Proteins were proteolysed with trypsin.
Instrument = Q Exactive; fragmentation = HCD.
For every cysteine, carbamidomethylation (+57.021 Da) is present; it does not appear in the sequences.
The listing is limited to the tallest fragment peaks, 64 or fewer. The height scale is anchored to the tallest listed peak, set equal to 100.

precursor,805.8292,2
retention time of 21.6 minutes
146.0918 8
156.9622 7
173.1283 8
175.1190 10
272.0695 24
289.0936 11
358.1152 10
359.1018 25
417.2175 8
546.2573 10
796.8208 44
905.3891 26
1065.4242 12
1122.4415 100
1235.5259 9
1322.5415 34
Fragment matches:
175.1190 → y1 +R
417.2175 → y4 +ANG
546.2573 → y5 +E
905.3891 → y8 +TEE
1065.4242 → y9 +C
1122.4415 → y10 +G
1235.5259 → y11 +I
1322.5415 → y12 +S
289.0936 → b2 +QC
272.0695 → b2-NH3
358.1152 → b3-H2O
359.1018 → b3-NH3
796.8208 → precursor-H2O^2+
Assignment: QCSIGCTEEEANGR
Assignment confidence: very high
Mods: only the fixed ones | Chemical formula: C60H99N21O27S2 | Calculated mass: 1609.6461 Da | Error: -1.4 ppm | Bonds covered: 8 of 13 | Neutral mass: 1609.644 Da | Residues the ladder does not order: Q1-C2, T7-E9, A11-G13